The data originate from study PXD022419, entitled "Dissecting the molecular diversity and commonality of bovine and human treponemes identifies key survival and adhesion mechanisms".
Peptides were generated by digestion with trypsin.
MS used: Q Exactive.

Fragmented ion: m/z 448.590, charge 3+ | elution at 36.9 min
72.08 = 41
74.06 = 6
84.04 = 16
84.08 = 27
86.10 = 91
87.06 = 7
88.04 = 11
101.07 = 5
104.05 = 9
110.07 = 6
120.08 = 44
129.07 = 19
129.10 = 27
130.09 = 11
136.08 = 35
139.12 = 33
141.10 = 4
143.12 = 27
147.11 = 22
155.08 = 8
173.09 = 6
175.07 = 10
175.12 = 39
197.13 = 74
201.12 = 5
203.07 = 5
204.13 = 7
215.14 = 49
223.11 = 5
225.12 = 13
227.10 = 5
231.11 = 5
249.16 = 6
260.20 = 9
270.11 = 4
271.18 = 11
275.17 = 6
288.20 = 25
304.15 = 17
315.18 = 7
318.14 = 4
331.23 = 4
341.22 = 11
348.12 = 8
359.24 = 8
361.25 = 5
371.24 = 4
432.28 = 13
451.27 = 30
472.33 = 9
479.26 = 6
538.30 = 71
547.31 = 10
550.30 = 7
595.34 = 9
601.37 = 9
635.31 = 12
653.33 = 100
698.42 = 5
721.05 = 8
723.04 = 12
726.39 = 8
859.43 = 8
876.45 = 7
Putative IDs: {"TKLDTSPEILAR": "85%"}
Mods: none | Elemental formula: C58H102N16O20 | Explained intensity: 20% | Source protein: Peptidase T (pepT, A0A0B7GVF1) | Protein positions: 330-341 | Neutral mass: 1342.748 Da | Order not fixed by the main ion series: T1-S6, L10-A11
Assignments: 175.12 = y1, 359.24 = y3, 472.33 = y4, 601.37 = y5, 698.42 = y6, 74.06 = a1, 84.04 = immonium E-H2O, 84.08 = immonium K-NH3, 86.10 = immonium L/I, 88.04 = immonium D